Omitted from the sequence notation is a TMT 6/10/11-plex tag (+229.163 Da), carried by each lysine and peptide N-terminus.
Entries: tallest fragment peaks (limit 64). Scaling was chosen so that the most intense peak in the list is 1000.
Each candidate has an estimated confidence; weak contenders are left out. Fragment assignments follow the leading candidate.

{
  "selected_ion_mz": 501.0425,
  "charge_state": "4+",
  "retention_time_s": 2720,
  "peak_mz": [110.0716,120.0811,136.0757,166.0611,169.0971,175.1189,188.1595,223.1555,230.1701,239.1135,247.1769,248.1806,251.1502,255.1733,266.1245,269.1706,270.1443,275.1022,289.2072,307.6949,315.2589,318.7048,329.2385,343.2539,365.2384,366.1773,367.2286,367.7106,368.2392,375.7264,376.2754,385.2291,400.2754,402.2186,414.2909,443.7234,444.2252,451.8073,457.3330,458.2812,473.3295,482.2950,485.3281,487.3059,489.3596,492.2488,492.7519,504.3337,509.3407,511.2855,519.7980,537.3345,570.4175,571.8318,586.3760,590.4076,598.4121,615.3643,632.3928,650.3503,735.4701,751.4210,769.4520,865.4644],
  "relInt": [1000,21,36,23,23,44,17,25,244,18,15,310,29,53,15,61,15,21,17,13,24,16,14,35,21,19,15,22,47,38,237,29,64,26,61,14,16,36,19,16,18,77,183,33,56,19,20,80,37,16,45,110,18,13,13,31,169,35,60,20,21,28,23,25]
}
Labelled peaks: 110.0716 [imm. H], 169.0971 [int(PA)], 223.1555 [int(IH-CO)], 230.1701 [tag ion], 239.1135 [int(TH)], 251.1502 [int(IH)], 266.1245 [int(HQ)], 270.1443 [int(PAT)], 315.2589 [a1], 343.2539 [b1], 366.1773 [int(HID)], 368.2392 [b5++], 376.2754 [y1], 385.2291 [y4++], 414.2909 [b2], 457.3330 [a3], 482.2950 [b7++], 485.3281 [b3], 487.3059 [y2-NH3], 504.3337 [y2], 511.2855 [y7-NH3++], 519.7980 [y7++], 570.4175 [a4], 598.4121 [b4], 615.3643 [y3-NH3], 632.3928 [y3], 735.4701 [b5], 769.4520 [y4]
Interpretation: IAAIHIDPATHQQK
Certainty: confident
Runners-up: none
Elemental formula: C84[13C]8H151N23[15N]2O24 | Calculated mass: 2000.1573 Da | Mass error: -8.2 ppm | Share of listed intensity explained: 66% | Bond coverage: 10 of 13 | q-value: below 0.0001 | From protein: Fatty acid synthase (FASN, F7DDN1) | Location: 1134-1147 | Precursor neutral mass: 2000.141 Da | Order not fixed by the main ion series: I6-D7, P8-T10

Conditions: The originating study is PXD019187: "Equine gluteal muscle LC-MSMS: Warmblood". The sample was obtained from Equus caballus. The sample: strain: Warmblood; material: gluteus medius muscle; mixed groups: myofibrillar myopathy and control horses in one TMT10 set; extract: RIPA buffer protein extract, tryptic peptides. The proteins had been digested by trypsin. Acquisition was done on Q Exactive HF.